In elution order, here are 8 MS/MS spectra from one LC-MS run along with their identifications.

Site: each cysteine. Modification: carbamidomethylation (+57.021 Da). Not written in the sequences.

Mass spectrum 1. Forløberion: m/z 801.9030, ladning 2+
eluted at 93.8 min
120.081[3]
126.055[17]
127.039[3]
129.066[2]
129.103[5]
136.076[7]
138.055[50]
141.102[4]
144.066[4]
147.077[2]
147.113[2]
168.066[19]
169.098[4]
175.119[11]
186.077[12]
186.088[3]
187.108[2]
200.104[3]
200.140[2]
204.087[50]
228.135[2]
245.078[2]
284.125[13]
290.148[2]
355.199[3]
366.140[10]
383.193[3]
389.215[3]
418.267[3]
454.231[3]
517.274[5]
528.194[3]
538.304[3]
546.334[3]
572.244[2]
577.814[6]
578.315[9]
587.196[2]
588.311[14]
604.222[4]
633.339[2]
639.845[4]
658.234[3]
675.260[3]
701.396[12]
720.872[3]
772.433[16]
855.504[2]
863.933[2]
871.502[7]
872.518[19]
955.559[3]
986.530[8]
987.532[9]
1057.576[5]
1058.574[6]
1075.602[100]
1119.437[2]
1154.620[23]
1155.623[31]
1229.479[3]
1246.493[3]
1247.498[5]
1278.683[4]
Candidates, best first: {"NLNITGLK plus an N-glycan near 730 Da; its composition is open": "90%"}
Peak assignments:
120.081[3] unknown
126.055[17] unknown
127.039[3] unknown
129.066[2] unknown
129.103[5] y1-H2O
136.076[7] unknown
138.055[50] oxonium HexNAc fragment
141.102[4] unknown
144.066[4] oxonium HexNAc fragment
147.077[2] unknown
147.113[2] y1
168.066[19] oxonium HexNAc-2H2O
169.098[4] unknown
175.119[11] unknown
186.077[12] oxonium HexNAc-H2O
186.088[3] unknown
187.108[2] unknown
200.104[3] unknown
200.140[2] a2
204.087[50] oxonium HexNAc
228.135[2] b2
245.078[2] unknown
284.125[13] unknown
290.148[2] unknown
355.199[3] unknown
366.140[10] oxonium HexHexNAc
383.193[3] unknown
389.215[3] unknown
418.267[3] y4
454.231[3] unknown
517.274[5] unknown
528.194[3] oxonium Hex2HexNAc
538.304[3] b5-H2O
546.334[3] unknown
572.244[2] unknown
577.814[6] unknown
578.315[9] unknown
587.196[2] unknown
588.311[14] unknown
604.222[4] unknown
633.339[2] unknown
639.845[4] Y2²⁺
658.234[3] unknown
675.260[3] unknown
701.396[12] unknown
720.872[3] Y3²⁺
772.433[16] unknown
855.504[2] unknown
863.933[2] unknown
871.502[7] unknown
872.518[19] Y0
955.559[3] unknown
986.530[8] unknown
987.532[9] unknown
1057.576[5] unknown
1058.574[6] unknown
1075.602[100] Y1
1119.437[2] unknown
1154.620[23] unknown
1155.623[31] unknown
1229.479[3] unknown
1246.493[3] unknown
1247.498[5] unknown
1278.683[4] Y2

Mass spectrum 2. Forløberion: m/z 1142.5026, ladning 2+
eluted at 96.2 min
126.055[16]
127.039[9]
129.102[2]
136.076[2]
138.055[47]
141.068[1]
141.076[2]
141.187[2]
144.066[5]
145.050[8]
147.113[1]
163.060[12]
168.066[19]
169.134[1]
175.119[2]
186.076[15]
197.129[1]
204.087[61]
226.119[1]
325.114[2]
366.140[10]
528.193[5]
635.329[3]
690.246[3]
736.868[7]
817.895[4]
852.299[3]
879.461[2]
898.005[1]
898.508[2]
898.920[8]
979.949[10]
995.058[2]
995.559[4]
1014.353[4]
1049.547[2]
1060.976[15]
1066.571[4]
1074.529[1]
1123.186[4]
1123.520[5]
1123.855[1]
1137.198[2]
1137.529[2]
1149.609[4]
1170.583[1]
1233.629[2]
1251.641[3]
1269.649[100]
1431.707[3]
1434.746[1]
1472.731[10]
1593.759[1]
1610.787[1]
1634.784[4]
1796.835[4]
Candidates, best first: {"VPTFLYGN[+1216.4229]R as its M+1 isotope": "90%"}
Molecular formula: C96H151N15O48; Backbone bonds with an ion: 2 of 8
Peak assignments:
126.055[16] unknown
127.039[9] unknown
129.102[2] unknown
136.076[2] imm(Y)
138.055[47] oxonium HexNAc fragment
141.068[1] unknown
141.076[2] unknown
141.187[2] unknown
144.066[5] oxonium HexNAc fragment
145.050[8] unknown
147.113[1] unknown
163.060[12] unknown
168.066[19] oxonium HexNAc-2H2O
169.134[1] a2
175.119[2] y1
186.076[15] oxonium HexNAc-H2O
197.129[1] b2
204.087[61] oxonium HexNAc
226.119[1] unknown
325.114[2] unknown
366.140[10] oxonium HexHexNAc
528.193[5] oxonium Hex2HexNAc
635.329[3] Y1²⁺
690.246[3] unknown
736.868[7] Y2²⁺
817.895[4] Y3²⁺
852.299[3] unknown
879.461[2] unknown
898.005[1] unknown
898.508[2] unknown
898.920[8] Y4²⁺
979.949[10] Y5²⁺
995.058[2] unknown
995.559[4] unknown
1014.353[4] unknown
1049.547[2] unknown
1060.976[15] unknown
1066.571[4] Y0
1074.529[1] unknown
1123.186[4] unknown
1123.520[5] unknown
1123.855[1] unknown
1137.198[2] unknown
1137.529[2] unknown
1149.609[4] unknown
1170.583[1] unknown
1233.629[2] unknown
1251.641[3] unknown
1269.649[100] Y1
1431.707[3] unknown
1434.746[1] unknown
1472.731[10] Y2
1593.759[1] unknown
1610.787[1] unknown
1634.784[4] Y3
1796.835[4] Y4

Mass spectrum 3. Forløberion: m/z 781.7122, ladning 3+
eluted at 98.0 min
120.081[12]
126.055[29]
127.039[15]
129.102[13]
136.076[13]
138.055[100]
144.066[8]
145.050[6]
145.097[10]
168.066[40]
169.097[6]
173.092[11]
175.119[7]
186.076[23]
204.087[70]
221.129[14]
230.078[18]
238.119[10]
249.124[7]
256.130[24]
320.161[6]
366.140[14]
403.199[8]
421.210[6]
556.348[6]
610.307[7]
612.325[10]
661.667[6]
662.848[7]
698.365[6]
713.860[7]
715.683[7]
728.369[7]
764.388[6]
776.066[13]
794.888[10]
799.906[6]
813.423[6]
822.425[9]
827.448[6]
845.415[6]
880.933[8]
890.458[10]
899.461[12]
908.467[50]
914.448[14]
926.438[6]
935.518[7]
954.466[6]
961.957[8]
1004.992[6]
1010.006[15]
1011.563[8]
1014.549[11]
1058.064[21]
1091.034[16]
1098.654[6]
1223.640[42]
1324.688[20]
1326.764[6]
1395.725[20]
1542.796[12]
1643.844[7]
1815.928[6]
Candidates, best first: {"ATTFATPDAIVHVN[+730.2644]R": "90%"}
Molecular formula: C99H159N23O42; Backbone bonds with an ion: 4 of 14
Peak assignments:
120.081[12] imm(F)
126.055[29] unknown
127.039[15] unknown
129.102[13] unknown
136.076[13] unknown
138.055[100] oxonium HexNAc fragment
144.066[8] oxonium HexNAc fragment
145.050[6] unknown
145.097[10] a2
168.066[40] oxonium HexNAc-2H2O
169.097[6] unknown
173.092[11] b2
175.119[7] y1
186.076[23] oxonium HexNAc-H2O
204.087[70] oxonium HexNAc
221.129[14] internal TF-CO
230.078[18] unknown
238.119[10] unknown
249.124[7] internal TF
256.130[24] b3-H2O
320.161[6] internal TFA
366.140[14] oxonium HexHexNAc
403.199[8] b4-H2O
421.210[6] b4
556.348[6] unknown
610.307[7] unknown
612.325[10] unknown
661.667[6] unknown
662.848[7] b13²⁺
698.365[6] unknown
713.860[7] unknown
715.683[7] unknown
728.369[7] unknown
764.388[6] unknown
776.066[13] unknown
794.888[10] unknown
799.906[6] unknown
813.423[6] unknown
822.425[9] unknown
827.448[6] unknown
845.415[6] unknown
880.933[8] unknown
890.458[10] unknown
899.461[12] unknown
908.467[50] Y1²⁺
914.448[14] unknown
926.438[6] unknown
935.518[7] unknown
954.466[6] unknown
961.957[8] unknown
1004.992[6] unknown
1010.006[15] Y2²⁺
1011.563[8] unknown
1014.549[11] unknown
1058.064[21] unknown
1091.034[16] Y3²⁺
1098.654[6] unknown
1223.640[42] unknown
1324.688[20] b13
1326.764[6] unknown
1395.725[20] unknown
1542.796[12] unknown
1643.844[7] unknown
1815.928[6] Y1

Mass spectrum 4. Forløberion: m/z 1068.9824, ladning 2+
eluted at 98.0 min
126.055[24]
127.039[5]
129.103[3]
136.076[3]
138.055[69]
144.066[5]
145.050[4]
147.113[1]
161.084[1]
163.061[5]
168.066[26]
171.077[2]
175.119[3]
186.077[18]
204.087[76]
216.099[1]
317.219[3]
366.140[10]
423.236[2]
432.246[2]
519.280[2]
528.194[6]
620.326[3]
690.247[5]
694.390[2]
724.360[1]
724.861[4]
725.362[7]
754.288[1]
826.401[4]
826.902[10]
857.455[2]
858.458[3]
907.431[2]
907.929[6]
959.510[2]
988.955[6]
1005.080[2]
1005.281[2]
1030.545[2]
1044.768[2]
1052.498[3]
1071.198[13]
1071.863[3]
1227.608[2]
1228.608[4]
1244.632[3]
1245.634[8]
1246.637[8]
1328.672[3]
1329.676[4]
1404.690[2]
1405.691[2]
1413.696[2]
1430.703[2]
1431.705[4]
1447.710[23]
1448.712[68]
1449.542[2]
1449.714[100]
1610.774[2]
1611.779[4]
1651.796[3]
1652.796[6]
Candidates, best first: {"TN[+892.3172]ATYSALTFR": "90%"}
Molecular formula: C89H141N17O43; Backbone bonds with an ion: 5 of 10
Peak assignments:
126.055[24] unknown
127.039[5] unknown
129.103[3] unknown
136.076[3] imm(Y)
138.055[69] oxonium HexNAc fragment
144.066[5] oxonium HexNAc fragment
145.050[4] unknown
147.113[1] unknown
161.084[1] unknown
163.061[5] unknown
168.066[26] oxonium HexNAc-2H2O
171.077[2] unknown
175.119[3] y1
186.077[18] oxonium HexNAc-H2O
204.087[76] oxonium HexNAc
216.099[1] b2
317.219[3] unknown
366.140[10] oxonium HexHexNAc
423.236[2] y3
432.246[2] unknown
519.280[2] unknown
528.194[6] oxonium Hex2HexNAc
620.326[3] unknown
690.247[5] unknown
694.390[2] y6
724.360[1] Y1²⁺
724.861[4] unknown
725.362[7] unknown
754.288[1] unknown
826.401[4] unknown
826.902[10] unknown
857.455[2] y7
858.458[3] unknown
907.431[2] unknown
907.929[6] unknown
959.510[2] unknown
988.955[6] unknown
1005.080[2] unknown
1005.281[2] unknown
1030.545[2] unknown
1044.768[2] unknown
1052.498[3] unknown
1071.198[13] unknown
1071.863[3] unknown
1227.608[2] unknown
1228.608[4] unknown
1244.632[3] Y0
1245.634[8] unknown
1246.637[8] unknown
1328.672[3] unknown
1329.676[4] unknown
1404.690[2] unknown
1405.691[2] unknown
1413.696[2] unknown
1430.703[2] unknown
1431.705[4] unknown
1447.710[23] Y1
1448.712[68] unknown
1449.542[2] unknown
1449.714[100] unknown
1610.774[2] unknown
1611.779[4] unknown
1651.796[3] unknown
1652.796[6] unknown

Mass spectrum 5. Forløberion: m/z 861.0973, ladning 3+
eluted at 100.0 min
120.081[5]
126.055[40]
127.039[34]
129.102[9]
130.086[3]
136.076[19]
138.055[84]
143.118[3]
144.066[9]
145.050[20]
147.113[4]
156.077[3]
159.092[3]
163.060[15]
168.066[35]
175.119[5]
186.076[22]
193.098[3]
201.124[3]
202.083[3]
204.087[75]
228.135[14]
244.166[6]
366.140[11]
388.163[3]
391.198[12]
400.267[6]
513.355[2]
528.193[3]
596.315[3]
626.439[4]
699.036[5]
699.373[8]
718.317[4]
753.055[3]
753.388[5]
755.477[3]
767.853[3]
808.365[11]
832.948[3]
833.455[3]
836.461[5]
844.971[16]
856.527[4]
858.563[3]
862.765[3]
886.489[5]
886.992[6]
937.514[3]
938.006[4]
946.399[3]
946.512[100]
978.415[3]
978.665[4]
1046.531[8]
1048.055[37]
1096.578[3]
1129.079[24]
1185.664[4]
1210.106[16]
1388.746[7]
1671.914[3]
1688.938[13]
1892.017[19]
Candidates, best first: {"LNYISNQTELLRPK, glycosylated (about 892 Da of glycan, composition uncertain)": "90%"}
Peak assignments:
120.081[5] unknown
126.055[40] unknown
127.039[34] unknown
129.102[9] y1-H2O
130.086[3] y1-NH3
136.076[19] imm(Y)
138.055[84] oxonium HexNAc fragment
143.118[3] unknown
144.066[9] oxonium HexNAc fragment
145.050[20] unknown
147.113[4] y1
156.077[3] unknown
159.092[3] unknown
163.060[15] unknown
168.066[35] oxonium HexNAc-2H2O
175.119[5] unknown
186.076[22] oxonium HexNAc-H2O
193.098[3] unknown
201.124[3] internal IS
202.083[3] internal SN
204.087[75] oxonium HexNAc
228.135[14] b2
244.166[6] y2
366.140[11] oxonium HexHexNAc
388.163[3] unknown
391.198[12] b3
400.267[6] y3
513.355[2] y4
528.193[3] oxonium Hex2HexNAc
596.315[3] unknown
626.439[4] y5
699.036[5] Y2³⁺
699.373[8] Y2³⁺ 13C
718.317[4] unknown
753.055[3] Y3³⁺
753.388[5] Y3³⁺ 13C
755.477[3] y6
767.853[3] unknown
808.365[11] unknown
832.948[3] unknown
833.455[3] unknown
836.461[5] unknown
844.971[16] Y0²⁺
856.527[4] y7
858.563[3] unknown
862.765[3] unknown
886.489[5] unknown
886.992[6] unknown
937.514[3] unknown
938.006[4] unknown
946.399[3] unknown
946.512[100] Y1²⁺
978.415[3] unknown
978.665[4] unknown
1046.531[8] unknown
1048.055[37] Y2²⁺
1096.578[3] unknown
1129.079[24] Y3²⁺
1185.664[4] y10
1210.106[16] Y4²⁺
1388.746[7] unknown
1671.914[3] unknown
1688.938[13] Y0
1892.017[19] Y1

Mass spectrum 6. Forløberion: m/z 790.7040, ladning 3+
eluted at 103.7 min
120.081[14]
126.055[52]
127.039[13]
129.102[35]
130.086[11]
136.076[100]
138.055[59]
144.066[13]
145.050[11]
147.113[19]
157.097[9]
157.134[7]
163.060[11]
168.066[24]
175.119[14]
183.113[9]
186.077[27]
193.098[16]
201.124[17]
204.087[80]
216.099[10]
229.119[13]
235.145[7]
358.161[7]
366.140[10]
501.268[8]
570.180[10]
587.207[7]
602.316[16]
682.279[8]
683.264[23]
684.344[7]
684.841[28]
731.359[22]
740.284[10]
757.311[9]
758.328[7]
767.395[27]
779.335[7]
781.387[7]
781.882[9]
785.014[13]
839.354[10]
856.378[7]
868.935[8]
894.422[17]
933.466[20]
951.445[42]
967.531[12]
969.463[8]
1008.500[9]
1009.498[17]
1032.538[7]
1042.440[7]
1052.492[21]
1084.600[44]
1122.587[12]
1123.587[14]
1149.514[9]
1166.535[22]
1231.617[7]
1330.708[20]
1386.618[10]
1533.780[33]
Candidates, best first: {"AINVTNDVESLR, glycosylated (about 1038 Da of glycan, composition uncertain), taking the precursor as the M+1 isotope peak": "90%"}
Peak assignments:
120.081[14] unknown
126.055[52] unknown
127.039[13] unknown
129.102[35] unknown
130.086[11] unknown
136.076[100] unknown
138.055[59] oxonium HexNAc fragment
144.066[13] oxonium HexNAc fragment
145.050[11] unknown
147.113[19] unknown
157.097[9] unknown
157.134[7] a2
163.060[11] unknown
168.066[24] oxonium HexNAc-2H2O
175.119[14] y1
183.113[9] unknown
186.077[27] oxonium HexNAc-H2O
193.098[16] unknown
201.124[17] unknown
204.087[80] oxonium HexNAc
216.099[10] unknown
229.119[13] unknown
235.145[7] unknown
358.161[7] unknown
366.140[10] oxonium HexHexNAc
501.268[8] unknown
570.180[10] unknown
587.207[7] unknown
602.316[16] unknown
682.279[8] unknown
683.264[23] unknown
684.344[7] unknown
684.841[28] unknown
731.359[22] unknown
740.284[10] unknown
757.311[9] unknown
758.328[7] unknown
767.395[27] Y1²⁺
779.335[7] unknown
781.387[7] unknown
781.882[9] unknown
785.014[13] unknown
839.354[10] unknown
856.378[7] unknown
868.935[8] Y2²⁺
894.422[17] unknown
933.466[20] y8
951.445[42] unknown
967.531[12] unknown
969.463[8] unknown
1008.500[9] unknown
1009.498[17] unknown
1032.538[7] y9
1042.440[7] unknown
1052.492[21] unknown
1084.600[44] unknown
1122.587[12] unknown
1123.587[14] unknown
1149.514[9] unknown
1166.535[22] unknown
1231.617[7] unknown
1330.708[20] Y0
1386.618[10] unknown
1533.780[33] Y1

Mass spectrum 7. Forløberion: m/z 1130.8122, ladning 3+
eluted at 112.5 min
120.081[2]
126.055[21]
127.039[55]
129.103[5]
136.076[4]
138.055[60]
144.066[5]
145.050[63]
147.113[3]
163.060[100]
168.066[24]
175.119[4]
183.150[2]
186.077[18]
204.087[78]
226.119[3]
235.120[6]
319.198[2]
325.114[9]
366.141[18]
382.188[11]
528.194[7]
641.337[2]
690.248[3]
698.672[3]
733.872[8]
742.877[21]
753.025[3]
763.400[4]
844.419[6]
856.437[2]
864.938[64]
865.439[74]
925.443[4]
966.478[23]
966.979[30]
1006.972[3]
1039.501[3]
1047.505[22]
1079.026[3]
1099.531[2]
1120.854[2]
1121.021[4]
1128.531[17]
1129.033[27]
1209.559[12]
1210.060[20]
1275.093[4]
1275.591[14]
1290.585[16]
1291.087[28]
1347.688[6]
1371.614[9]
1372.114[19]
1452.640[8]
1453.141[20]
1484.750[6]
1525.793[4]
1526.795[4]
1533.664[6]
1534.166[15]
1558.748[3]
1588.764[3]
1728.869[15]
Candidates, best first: {"FPHPAEMVAN[+1864.6342]LTAK": "90%"}
Molecular formula: C139H224N20O74S; Backbone bonds with an ion: 4 of 13
Peak assignments:
120.081[2] imm(F)
126.055[21] unknown
127.039[55] unknown
129.103[5] y1-H2O
136.076[4] unknown
138.055[60] oxonium HexNAc fragment
144.066[5] oxonium HexNAc fragment
145.050[63] unknown
147.113[3] y1
163.060[100] unknown
168.066[24] oxonium HexNAc-2H2O
175.119[4] unknown
183.150[2] unknown
186.077[18] oxonium HexNAc-H2O
204.087[78] oxonium HexNAc
226.119[3] unknown
235.120[6] unknown
319.198[2] y3
325.114[9] unknown
366.141[18] oxonium HexHexNAc
382.188[11] b3
528.194[7] oxonium Hex2HexNAc
641.337[2] y12²⁺
690.248[3] unknown
698.672[3] Y3³⁺
733.872[8] unknown
742.877[21] unknown
753.025[3] unknown
763.400[4] Y0²⁺
844.419[6] unknown
856.437[2] unknown
864.938[64] Y1²⁺
865.439[74] Y1²⁺ 13C
925.443[4] unknown
966.478[23] Y2²⁺
966.979[30] Y2²⁺ 13C
1006.972[3] unknown
1039.501[3] unknown
1047.505[22] Y3²⁺
1079.026[3] unknown
1099.531[2] unknown
1120.854[2] unknown
1121.021[4] unknown
1128.531[17] Y4²⁺
1129.033[27] Y4²⁺ 13C
1209.559[12] Y5²⁺
1210.060[20] Y5²⁺ 13C
1275.093[4] unknown
1275.591[14] unknown
1290.585[16] unknown
1291.087[28] unknown
1347.688[6] unknown
1371.614[9] unknown
1372.114[19] unknown
1452.640[8] unknown
1453.141[20] unknown
1484.750[6] unknown
1525.793[4] Y0
1526.795[4] Y0 13C
1533.664[6] unknown
1534.166[15] unknown
1558.748[3] unknown
1588.764[3] unknown
1728.869[15] Y1

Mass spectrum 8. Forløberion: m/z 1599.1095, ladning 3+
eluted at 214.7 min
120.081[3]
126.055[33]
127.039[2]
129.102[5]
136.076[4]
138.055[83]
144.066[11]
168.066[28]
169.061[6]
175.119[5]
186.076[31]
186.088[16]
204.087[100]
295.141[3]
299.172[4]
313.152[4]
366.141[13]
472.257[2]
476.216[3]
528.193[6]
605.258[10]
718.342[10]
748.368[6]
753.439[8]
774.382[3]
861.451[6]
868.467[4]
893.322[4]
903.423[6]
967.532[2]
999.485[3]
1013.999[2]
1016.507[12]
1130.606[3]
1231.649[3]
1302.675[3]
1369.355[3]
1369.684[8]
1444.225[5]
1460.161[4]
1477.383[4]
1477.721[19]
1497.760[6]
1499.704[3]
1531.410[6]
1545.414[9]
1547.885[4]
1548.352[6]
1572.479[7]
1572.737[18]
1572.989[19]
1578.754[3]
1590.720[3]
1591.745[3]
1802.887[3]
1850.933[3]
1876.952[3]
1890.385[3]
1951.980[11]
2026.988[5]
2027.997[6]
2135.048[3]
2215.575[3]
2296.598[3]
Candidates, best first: {"GQIPSQYEIPVFQFEIPYFNATYVDHNLITR carrying about 1095 Da of N-glycan of unsettled composition": "90%"}
Peak assignments:
120.081[3] imm(F)
126.055[33] unknown
127.039[2] unknown
129.102[5] unknown
136.076[4] imm(Y)
138.055[83] oxonium HexNAc fragment
144.066[11] oxonium HexNAc fragment
168.066[28] oxonium HexNAc-2H2O
169.061[6] b2-NH3
175.119[5] y1
186.076[31] oxonium HexNAc-H2O
186.088[16] b2
204.087[100] oxonium HexNAc
295.141[3] internal PSQ-H2O
299.172[4] b3
313.152[4] internal PSQ
366.141[13] oxonium HexHexNAc
472.257[2] internal PVFQ
476.216[3] internal PSQY
528.193[6] oxonium Hex2HexNAc
605.258[10] internal PSQYE
718.342[10] internal PSQYEI
748.368[6] internal PVFQFE
753.439[8] y6
774.382[3] b7
861.451[6] unknown
868.467[4] y7
893.322[4] unknown
903.423[6] b8
967.532[2] y8
999.485[3] b9-NH3
1013.999[2] unknown
1016.507[12] b9
1130.606[3] y9
1231.649[3] y10
1302.675[3] y11
1369.355[3] Y2³⁺
1369.684[8] Y2³⁺ 13C
1444.225[5] unknown
1460.161[4] unknown
1477.383[4] Y4³⁺
1477.721[19] Y4³⁺ 13C
1497.760[6] unknown
1499.704[3] unknown
1531.410[6] Y5³⁺
1545.414[9] unknown
1547.885[4] unknown
1548.352[6] unknown
1572.479[7] unknown
1572.737[18] unknown
1572.989[19] unknown
1578.754[3] unknown
1590.720[3] unknown
1591.745[3] unknown
1802.887[3] unknown
1850.933[3] unknown
1876.952[3] b16
1890.385[3] unknown
1951.980[11] Y1²⁺
2026.988[5] unknown
2027.997[6] unknown
2135.048[3] unknown
2215.575[3] Y4²⁺
2296.598[3] Y5²⁺

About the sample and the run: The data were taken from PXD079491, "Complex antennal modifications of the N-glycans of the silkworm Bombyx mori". The sample under study is from Bombyx mori. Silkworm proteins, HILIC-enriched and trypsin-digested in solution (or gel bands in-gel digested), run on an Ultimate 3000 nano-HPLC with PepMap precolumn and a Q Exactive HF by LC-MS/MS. Peptides were produced with trypsin as the protease. Spectra from Q Exactive HF, fragmentation method HCD.